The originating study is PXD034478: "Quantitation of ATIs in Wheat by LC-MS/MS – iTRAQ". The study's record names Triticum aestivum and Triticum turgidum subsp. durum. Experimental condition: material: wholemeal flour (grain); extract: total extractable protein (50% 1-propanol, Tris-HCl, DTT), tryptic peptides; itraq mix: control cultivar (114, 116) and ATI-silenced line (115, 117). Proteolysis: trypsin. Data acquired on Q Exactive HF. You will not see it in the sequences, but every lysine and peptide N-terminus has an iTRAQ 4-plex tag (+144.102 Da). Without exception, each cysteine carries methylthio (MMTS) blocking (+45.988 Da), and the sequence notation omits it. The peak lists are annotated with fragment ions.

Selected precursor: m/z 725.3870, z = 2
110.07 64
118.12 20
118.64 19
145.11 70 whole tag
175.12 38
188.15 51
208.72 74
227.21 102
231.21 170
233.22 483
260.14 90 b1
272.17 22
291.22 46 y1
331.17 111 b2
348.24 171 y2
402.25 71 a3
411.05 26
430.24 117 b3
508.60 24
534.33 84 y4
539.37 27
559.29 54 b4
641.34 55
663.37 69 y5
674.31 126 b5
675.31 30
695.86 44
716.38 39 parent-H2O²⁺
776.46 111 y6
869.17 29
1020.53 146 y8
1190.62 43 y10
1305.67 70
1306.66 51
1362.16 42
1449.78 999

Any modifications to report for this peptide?
No, nothing to report.

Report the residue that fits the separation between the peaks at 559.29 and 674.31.
Measured gap 115.02 versus residue mass 115.03: a match to aspartate (D).

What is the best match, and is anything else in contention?
DAVEDLESVGK
Match probability: 99%